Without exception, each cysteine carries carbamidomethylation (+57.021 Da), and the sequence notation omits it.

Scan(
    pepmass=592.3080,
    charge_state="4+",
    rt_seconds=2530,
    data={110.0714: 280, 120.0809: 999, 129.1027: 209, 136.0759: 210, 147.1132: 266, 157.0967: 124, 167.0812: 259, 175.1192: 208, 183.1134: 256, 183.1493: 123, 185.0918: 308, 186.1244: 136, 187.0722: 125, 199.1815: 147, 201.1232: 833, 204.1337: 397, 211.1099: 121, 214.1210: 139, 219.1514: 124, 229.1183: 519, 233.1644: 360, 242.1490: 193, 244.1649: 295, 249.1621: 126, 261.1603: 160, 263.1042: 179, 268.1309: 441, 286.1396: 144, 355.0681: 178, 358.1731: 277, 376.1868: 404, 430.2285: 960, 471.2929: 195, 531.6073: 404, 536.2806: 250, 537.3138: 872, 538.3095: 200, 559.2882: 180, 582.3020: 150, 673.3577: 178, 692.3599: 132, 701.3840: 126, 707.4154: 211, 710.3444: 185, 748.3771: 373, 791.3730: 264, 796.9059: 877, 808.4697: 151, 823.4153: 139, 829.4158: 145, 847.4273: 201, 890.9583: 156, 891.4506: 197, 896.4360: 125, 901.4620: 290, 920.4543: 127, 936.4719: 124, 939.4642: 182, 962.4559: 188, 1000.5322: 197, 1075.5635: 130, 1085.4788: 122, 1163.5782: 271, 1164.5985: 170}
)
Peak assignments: [(120.0809, "Imm-F"), (430.2285, "y4+"), (796.9059, "y15++"), (201.1232, "a2+"), (229.1183, "b2+"), (268.1309, "internal-PST-H2O"), (531.6073, "y15+++"), (376.1868, "b3+"), (204.1337, "y2+"), (748.3771, "y14++"), (233.1644, "internal-FL-CO"), (185.0918, "internal-PS"), (901.4620, "y8+"), (110.0714, "Imm-H"), (358.1731, "b3-H2O+"), (147.1132, "y1+"), (167.0812, "internal-PS-H2O"), (129.1027, "y1-H2O+"), (847.4273, "b16++"), (1000.5322, "y9+"), (939.4642, "y18++"), (673.3577, "b6+"), (261.1603, "internal-FL"), (890.9583, "y17++"), (286.1396, "internal-PST"), (186.1244, "y2-H2O+"), (187.0722, "internal-EG"), (157.0967, "internal-PS-CO"), (211.1099, "b2-H2O+")]
Match: EVFLPSTPGLGMHVEVKDPEGK
Certainty: very strong
Could also be: nothing close
Modifications: none; Molecular formula: C106H168N26O33S; Explained intensity: 60%; Cleavages seen: 13 of 21; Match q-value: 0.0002

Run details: The sample is from Bos taurus. Conditions of this sample: strain: Holstein; material: rumen epithelium. Proteolysis: trypsin. Note that the data were acquired on Q Exactive HF with HCD fragmentation.